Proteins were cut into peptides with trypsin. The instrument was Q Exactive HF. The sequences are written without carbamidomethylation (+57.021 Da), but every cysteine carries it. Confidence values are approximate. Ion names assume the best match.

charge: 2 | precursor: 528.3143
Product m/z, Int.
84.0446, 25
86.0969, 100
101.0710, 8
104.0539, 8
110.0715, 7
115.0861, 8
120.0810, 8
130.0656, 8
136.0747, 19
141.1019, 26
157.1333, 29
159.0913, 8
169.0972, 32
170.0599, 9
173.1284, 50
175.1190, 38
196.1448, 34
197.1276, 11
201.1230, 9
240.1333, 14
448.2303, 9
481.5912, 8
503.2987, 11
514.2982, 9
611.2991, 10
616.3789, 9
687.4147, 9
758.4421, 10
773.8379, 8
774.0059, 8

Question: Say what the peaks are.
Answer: 84.0446 (imm(Q-NH3)) | 86.0969 (imm(L/I)) | 101.0710 (imm(Q)) | 141.1019 (internal PA-CO) | 169.0972 (internal PA) | 173.1284 (a2) | 175.1190 (y1) | 197.1276 (internal VP) | 201.1230 (b2) | 240.1333 (internal PAA) | 503.2987 (y4) | 616.3789 (y5) | 687.4147 (y6)

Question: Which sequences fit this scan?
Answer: TVPAALSQLR (secure, 99%)